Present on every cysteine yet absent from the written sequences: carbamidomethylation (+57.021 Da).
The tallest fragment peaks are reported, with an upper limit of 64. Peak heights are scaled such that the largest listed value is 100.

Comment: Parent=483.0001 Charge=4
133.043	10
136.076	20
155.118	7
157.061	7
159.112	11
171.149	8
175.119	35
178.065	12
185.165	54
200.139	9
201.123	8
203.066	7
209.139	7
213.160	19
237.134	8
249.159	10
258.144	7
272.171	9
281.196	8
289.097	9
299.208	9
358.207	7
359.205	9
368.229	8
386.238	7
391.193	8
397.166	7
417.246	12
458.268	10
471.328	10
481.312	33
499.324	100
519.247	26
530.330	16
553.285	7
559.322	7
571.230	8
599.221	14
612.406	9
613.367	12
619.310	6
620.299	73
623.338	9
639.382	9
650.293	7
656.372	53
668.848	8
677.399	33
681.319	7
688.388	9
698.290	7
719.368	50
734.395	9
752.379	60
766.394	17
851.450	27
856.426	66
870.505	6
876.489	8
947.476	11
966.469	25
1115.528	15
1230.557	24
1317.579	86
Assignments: y1 175.119 | b2 200.139 | int(SL) 201.123 | int(SD) 203.066 | int(HV-28) 209.139 | int(HV) 237.134 | int(AVS) 258.144 | b3-18 281.196 | b3 299.208 | b4-18 368.229 | b4 386.238 | y3 391.193 | int(MQH) 397.166 | a5 471.328 | b5-18 481.312 | b5 499.324 | y5 519.247 | b6 612.406 | y6 620.299 | y12-18^2+ 650.293 | y7 719.368 | y8 856.426 | y9-18 966.469 | y10 1115.528 | y11 1230.557 | y12 1317.579
Sequences that fit:
* KAVSLISDMQHVTGATDR | 99%
Mods: none
Matched intensity: 54%
Backbone bonds with an ion: 13 of 17
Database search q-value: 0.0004
Species: Nematostella vectensis
Neutral mass: 1927.971 Da

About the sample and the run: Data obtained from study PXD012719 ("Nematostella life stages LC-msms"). organism=Nematostella vectensis. The digest was prepared with trypsin. The instrument was Q Exactive. Multiply charged fragments may be listed at their singly charged m/z, since the data were charge-deconvoluted.